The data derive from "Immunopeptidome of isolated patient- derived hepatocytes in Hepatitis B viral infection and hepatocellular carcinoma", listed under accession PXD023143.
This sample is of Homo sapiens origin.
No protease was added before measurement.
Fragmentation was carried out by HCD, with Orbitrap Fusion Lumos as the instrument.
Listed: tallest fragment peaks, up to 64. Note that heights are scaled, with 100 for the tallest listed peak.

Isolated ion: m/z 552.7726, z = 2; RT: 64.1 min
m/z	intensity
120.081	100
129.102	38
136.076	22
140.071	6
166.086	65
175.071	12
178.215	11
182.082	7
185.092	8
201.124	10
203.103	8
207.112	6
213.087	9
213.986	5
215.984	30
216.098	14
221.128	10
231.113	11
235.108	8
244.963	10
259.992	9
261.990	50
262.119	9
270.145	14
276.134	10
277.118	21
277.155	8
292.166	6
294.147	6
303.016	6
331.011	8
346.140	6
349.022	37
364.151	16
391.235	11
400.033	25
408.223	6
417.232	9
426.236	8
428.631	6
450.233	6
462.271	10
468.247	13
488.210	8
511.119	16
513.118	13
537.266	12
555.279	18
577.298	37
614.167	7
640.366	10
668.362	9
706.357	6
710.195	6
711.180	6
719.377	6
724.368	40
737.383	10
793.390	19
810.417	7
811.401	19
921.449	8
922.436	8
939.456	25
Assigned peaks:
y1	166.086
y2	294.147
b2	292.166
b3	391.235
b4	462.271
b5	577.298
b6	724.368
b7	811.401
b8	939.456
y2-H2O	276.134
y2-NH3	277.118
y3-NH3	364.151
b6-H2O	706.357
b7-H2O	793.390
b8-H2O	921.449
b8-NH3	922.436
internal FS-CO	207.112
internal SQ	216.098
internal FS	235.108
imm F	120.081
imm Y	136.076
Best hit: KYVADFSQF
Probability correct: 99%
Mods: none; Formula: C53H73N11O15; Taxon: Homo sapiens; Observed mass: 1103.531 Da; Order not shown by the fragments: K1-Y2